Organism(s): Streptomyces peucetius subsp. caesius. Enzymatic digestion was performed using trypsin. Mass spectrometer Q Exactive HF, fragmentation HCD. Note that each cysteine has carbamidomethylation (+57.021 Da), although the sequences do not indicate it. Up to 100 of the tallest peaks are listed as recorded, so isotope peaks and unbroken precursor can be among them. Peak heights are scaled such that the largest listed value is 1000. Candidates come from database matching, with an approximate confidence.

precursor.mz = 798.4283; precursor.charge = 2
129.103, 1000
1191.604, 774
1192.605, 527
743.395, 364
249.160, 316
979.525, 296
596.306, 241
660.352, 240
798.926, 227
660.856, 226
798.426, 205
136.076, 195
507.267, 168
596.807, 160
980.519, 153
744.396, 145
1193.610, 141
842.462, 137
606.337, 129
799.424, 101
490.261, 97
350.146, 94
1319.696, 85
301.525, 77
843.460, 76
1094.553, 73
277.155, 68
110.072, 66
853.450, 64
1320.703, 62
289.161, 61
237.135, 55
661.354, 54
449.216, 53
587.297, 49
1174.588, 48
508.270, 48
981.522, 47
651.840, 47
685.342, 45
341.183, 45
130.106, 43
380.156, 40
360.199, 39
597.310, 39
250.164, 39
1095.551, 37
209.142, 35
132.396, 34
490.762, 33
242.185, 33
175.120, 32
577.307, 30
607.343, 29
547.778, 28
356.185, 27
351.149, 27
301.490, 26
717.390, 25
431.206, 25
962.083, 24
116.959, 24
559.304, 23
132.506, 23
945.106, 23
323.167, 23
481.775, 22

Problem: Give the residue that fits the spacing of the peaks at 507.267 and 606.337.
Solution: Taking the difference yields 99.070, in agreement with valine (V), residue mass 99.068.

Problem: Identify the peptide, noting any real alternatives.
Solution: YIKPDHVHVFAGGR - 0.99

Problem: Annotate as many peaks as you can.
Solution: 175.120 = y1; 289.161 = y3; 360.199 = y4; 507.267 = y5; 606.337 = y6; 743.395 = y7; 842.462 = y8; 979.525 = y9; 490.261 = y9 2+; 1094.553 = y10; 547.778 = y10 2+; 1191.604 = y11; 596.306 = y11 2+; 1319.696 = y12; 660.352 = y12 2+; 277.155 = b2; 853.450 = b7; 1174.588 = y11-NH3; 587.297 = y11-H2O 2+; 651.840 = y12-NH3 2+; 249.160 = a2; 798.426 = precursor 2+; 209.142 = internal-HV-CO; 237.135 = internal-HV; 242.185 = internal-IK; 341.183 = internal-KPD; 350.146 = internal-PDH; 449.216 = internal-PDHV; 685.342 = internal-PDHVHV; 110.072 = H immonium; 136.076 = Y immonium; 250.164 = a2 isotope; 351.149 = internal-PDH isotope; 490.762 = y9 2+ isotope; 508.270 = y5 isotope; 596.807 = y11 2+ isotope; 597.310 = y11 2+ 2nd isotope; 607.343 = y6 isotope; 660.856 = y12 2+ isotope; 661.354 = y12 2+ 2nd isotope; 744.396 = y7 isotope; 798.926 = precursor 2+ isotope; 799.424 = precursor 2+ 2nd isotope; 843.460 = y8 isotope; 1095.551 = y10 isotope; 1192.605 = y11 isotope; 1193.610 = y11 2nd isotope; 1320.703 = y12 isotope